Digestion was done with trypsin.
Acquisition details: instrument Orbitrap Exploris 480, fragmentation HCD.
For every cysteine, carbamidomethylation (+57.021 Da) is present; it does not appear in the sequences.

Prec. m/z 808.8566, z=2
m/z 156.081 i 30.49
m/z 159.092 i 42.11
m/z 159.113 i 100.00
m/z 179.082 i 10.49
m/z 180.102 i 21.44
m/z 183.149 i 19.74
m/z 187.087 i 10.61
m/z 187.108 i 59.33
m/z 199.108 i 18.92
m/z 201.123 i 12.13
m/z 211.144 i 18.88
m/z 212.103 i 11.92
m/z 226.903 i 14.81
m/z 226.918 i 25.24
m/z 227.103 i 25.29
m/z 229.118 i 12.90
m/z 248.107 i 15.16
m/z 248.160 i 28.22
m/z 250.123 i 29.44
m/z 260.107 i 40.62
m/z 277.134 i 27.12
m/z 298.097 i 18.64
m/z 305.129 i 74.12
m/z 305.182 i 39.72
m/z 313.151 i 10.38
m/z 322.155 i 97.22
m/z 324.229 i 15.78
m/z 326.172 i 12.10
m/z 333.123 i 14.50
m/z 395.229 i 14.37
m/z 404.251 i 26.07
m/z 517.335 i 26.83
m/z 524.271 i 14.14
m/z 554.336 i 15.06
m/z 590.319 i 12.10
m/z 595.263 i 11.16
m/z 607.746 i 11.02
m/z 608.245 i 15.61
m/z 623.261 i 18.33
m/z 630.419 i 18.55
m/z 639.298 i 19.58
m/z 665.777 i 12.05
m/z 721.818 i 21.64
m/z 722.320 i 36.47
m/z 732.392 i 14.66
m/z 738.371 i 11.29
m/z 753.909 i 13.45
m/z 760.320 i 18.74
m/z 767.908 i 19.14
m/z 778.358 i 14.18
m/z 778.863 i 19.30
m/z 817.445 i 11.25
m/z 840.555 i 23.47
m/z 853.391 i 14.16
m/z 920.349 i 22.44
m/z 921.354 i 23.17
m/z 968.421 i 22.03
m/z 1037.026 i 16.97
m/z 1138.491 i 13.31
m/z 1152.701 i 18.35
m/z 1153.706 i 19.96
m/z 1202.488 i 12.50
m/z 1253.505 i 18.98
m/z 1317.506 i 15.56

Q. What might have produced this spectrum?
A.
1) SVLDSM(ox)DN(deam)VDEFTK, probability 0.99

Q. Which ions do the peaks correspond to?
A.
m/z 159.113: a2
m/z 187.108: b2
m/z 248.160: y2
m/z 395.229: y3
m/z 524.271: y4
m/z 639.298: y5
m/z 738.371: y6
m/z 853.391: y7
m/z 968.421: y8
m/z 1138.491: y10-CH4SO
m/z 1202.488: y10
m/z 1317.506: y11

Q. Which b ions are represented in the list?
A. b2.

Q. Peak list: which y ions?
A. y2, y3, y4, y5, y6, y7, y8, y10 and y11.